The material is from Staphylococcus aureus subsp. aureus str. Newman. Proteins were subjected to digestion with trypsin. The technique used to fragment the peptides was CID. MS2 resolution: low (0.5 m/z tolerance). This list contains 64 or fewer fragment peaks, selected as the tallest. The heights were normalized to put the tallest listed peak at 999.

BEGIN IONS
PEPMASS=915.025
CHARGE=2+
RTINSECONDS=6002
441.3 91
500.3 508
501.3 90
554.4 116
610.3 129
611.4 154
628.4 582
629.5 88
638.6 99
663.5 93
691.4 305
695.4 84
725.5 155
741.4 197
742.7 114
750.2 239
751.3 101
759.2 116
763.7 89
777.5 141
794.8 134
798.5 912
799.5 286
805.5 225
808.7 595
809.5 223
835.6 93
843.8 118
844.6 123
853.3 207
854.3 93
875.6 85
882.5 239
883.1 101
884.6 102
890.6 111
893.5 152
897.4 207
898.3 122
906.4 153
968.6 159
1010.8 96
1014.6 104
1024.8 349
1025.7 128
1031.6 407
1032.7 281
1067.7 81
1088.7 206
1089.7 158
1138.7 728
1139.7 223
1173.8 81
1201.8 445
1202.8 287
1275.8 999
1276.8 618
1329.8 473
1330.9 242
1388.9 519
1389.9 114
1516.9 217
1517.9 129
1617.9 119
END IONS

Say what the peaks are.
500.3 = y(4) | 628.4 = y(5) +Q | 741.4 = y(6) +I | 798.5 = y(7) +G | 1024.8 = y(9) +LL | 1138.7 = y(10) +N | 1275.8 = y(11) +H | 638.6 = y(11) 2+ | 1388.9 = y(12) +I | 1516.9 = y(13) +Q | 759.2 = y(13) 2+ | 808.7 = y(14) 2+ +V | 441.3 = b(5) | 554.4 = b(6) +I | 691.4 = b(7) +H | 805.5 = b(8) +N | 1031.6 = b(10) +LL | 1088.7 = b(11) +G | 1201.8 = b(12) +I | 1329.8 = b(13) +Q | 610.3 = y(5)-H2O | 611.4 = y(5)-NH3 | 1014.6 = b(10)-NH3 | 663.5 = a(7) | 890.6 = a(9) | 1173.8 = a(12) | 906.4 = precursor-H2O 2+ | 501.3 = y(4) iso1 | 629.5 = y(5) iso1 | 799.5 = y(7) iso1 | 1025.7 = y(9) iso1 | 1032.7 = b(10) iso1 | 1089.7 = b(11) iso1 | 1139.7 = y(10) iso1 | 1202.8 = b(12) iso1 | 1276.8 = y(11) iso1 | 1330.9 = b(13) iso1 | 1389.9 = y(12) iso1 | 1517.9 = y(13) iso1

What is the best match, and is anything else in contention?
AAAVQIHNLLGIQPFAR(+10)
Chance of being right: 0.99